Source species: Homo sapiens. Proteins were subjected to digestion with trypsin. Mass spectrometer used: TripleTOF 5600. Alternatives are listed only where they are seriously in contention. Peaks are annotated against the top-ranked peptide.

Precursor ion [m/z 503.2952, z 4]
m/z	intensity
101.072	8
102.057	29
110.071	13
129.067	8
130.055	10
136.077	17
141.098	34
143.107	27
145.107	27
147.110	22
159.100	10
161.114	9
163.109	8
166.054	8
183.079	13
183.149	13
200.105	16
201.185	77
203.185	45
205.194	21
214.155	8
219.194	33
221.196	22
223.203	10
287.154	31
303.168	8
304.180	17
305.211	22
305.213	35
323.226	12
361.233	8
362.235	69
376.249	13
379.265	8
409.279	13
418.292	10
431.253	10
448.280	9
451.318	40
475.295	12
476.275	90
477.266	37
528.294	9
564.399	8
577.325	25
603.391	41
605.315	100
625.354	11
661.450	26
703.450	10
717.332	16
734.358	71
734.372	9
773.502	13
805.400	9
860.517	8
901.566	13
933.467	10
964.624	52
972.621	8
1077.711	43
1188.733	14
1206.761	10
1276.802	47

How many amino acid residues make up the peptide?
12 residues.

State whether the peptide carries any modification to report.
Yes - an iTRAQ 8-plex tag on the N-terminus and an iTRAQ 8-plex tag on K12.

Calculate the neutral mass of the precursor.
By the relation M = (m/z − 1.00728) × 4, M is 2009.152 Da.

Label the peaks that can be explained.
451.32 (y1), 564.40 (y2), 661.45 (y3), 409.28 (y4++), 964.62 (y5), 1077.71 (y6), 603.39 (y7++), 1276.80 (y8), 362.24 (b1), 476.28 (b2), 605.32 (b3), 734.36 (b4), 805.40 (b5), 933.47 (b6), 1188.73 (y7-NH3), 717.33 (b4-NH3), 448.28 (a2), 577.33 (a3), 101.07 (immonium Q), 305.21 (whole tag)

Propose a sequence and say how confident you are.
{"(+304.21)-GNEEAQIFRPLK(+304.21)": "99%"}

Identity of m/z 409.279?
Peak at m/z 409.279, assigned y4++: the last 4 residues (RPLK), charge 2+.